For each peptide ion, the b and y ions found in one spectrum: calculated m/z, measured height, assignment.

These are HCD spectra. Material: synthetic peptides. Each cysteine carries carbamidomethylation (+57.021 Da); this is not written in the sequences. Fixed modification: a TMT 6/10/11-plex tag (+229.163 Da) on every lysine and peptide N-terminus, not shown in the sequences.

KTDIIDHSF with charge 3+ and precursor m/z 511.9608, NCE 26
166.086 : 5.0 = y1
253.118 : 16.0 = y2
294.218 : 1.0 = b1++
390.177 : 3.0 = y3
402.255 : 9.0 = b3++
458.797 : 6.0 = b4++
505.204 : 1.0 = y4
515.339 : 8.0 = b5++
572.853 : 100.0 = b6++
641.382 : 34.0 = b7++
684.898 : 3.0 = b8++
731.372 : 2.0 = y6
1144.698 : 3.0 = b6

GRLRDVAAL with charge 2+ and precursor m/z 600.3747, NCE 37
132.102 : 19.0 = y1
203.139 : 15.0 = y2
274.176 : 3.0 = y3
287.192 : 6.0 = b1
356.743 : 55.0 = b4++
414.256 : 100.0 = b5++
443.293 : 10.0 = b2
463.790 : 15.0 = b6++
499.309 : 27.0 = b7++
534.827 : 44.0 = b8++
644.373 : 5.0 = y6
757.457 : 11.0 = y7

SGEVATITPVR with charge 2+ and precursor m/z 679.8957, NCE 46
175.119 : 89.0 = y1
274.187 : 3.0 = y2
317.202 : 18.0 = b1
371.240 : 30.0 = y3
374.224 : 15.0 = b2
472.288 : 9.0 = y4
503.266 : 100.0 = b3
585.372 : 5.0 = y5
602.335 : 73.0 = b4
673.372 : 79.0 = b5
686.420 : 5.0 = y6
774.419 : 53.0 = b6
856.525 : 9.0 = y8
887.504 : 6.0 = b7
985.568 : 1.0 = y9
988.551 : 3.0 = b8
1042.589 : 4.0 = y10
1085.604 : 2.0 = b9